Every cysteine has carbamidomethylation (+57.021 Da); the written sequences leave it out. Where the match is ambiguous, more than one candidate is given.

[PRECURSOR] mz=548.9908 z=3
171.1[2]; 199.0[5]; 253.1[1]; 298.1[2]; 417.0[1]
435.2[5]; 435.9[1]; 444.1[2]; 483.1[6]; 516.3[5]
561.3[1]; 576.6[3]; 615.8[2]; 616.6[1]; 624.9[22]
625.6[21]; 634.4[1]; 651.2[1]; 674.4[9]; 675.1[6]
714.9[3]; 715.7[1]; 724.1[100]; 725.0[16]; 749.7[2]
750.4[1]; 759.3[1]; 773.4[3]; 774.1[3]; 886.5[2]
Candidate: VVVVPHKHDGVFIAK [99%]
Monoisotopic mass: 1643.9511 Da
Precursor error: -0.3 ppm
Matched intensity: 66%
Bond coverage: 6 of 14
Measured neutral mass: 1643.951 Da
Order not fixed by the main ion series: H6-K7, H8-K15
Peak assignments: y8 886.5; y10^2 576.6; y11^2 624.9; y12^2 674.4; y13^2 724.1; y13^3 483.1; y14^2 773.4; b2 199.0; b3 298.1; a2 171.1

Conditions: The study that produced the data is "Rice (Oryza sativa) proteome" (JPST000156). The sample derives from Oryza sativa. Sample details: material: undifferentiated cultured cells; extract: tryptic digest. enzyme=trypsin. Acquisition instrument: LTQ Orbitrap. Fragment masses are of low resolution, good to about 0.5 m/z.